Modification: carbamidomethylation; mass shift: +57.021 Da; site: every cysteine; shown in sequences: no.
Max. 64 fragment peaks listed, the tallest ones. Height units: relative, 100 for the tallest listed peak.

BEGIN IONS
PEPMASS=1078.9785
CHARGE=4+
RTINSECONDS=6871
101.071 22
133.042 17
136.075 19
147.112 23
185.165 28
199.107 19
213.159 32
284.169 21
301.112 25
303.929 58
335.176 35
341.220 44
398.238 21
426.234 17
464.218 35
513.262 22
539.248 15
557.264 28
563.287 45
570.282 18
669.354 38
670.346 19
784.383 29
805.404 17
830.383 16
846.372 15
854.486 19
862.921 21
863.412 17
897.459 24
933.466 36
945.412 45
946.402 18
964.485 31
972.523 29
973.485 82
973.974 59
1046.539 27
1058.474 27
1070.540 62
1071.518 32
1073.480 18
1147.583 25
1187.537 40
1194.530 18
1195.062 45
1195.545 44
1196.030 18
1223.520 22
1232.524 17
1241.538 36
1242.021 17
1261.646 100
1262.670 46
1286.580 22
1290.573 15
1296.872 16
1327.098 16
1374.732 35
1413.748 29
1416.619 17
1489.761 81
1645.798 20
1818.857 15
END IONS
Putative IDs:
* TPNLGYSFETNSGNPFHYFSYGVACSEVEIDCLTGDHK 0.90
PTMs: only the fixed ones
Elemental formula: C190H270N48O64S2
Calculated monoisotopic mass: 4311.8790 Da
Error: +1.4 ppm
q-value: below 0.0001
Protein's organism: Mus musculus
Observed mass: 4311.885 Da
Order not fixed by the main ion series: T1-P2, N3-L4, G5-V23, A24-E27, T34-D36
Labelled peaks:
y1	147.112
y2	284.169
y5	557.264
y6	670.346
y7	830.383
y8	945.412
y9	1058.474
y10	1187.537
y11	1286.580
b2	199.107
b4	426.234
b23(2+)	1290.573
y5-H2O	539.248
b22-NH3(2+)	1232.524
immonium C(cam)	133.042
immonium Y	136.075
Further peaks fit a co-eluting peptide: VIQGDGVDINTLQEIVEGMK/2 at m/z 1079.55, with b2 213.159, y3 335.176, b4 398.238, y4 464.218, b5 513.262, y5 563.287, b6 570.282, b7 669.354, b8 784.383, y7 805.404, b9 897.459, y8 933.466, y11 1261.646, y12 1374.732

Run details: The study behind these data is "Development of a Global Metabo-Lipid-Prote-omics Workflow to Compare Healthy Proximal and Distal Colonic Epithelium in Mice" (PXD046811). The material is from Mus musculus. Sample details: genotype: wild type; health: healthy. Peptides were generated by digestion with trypsin. Acquired on Q Exactive HF-X with HCD.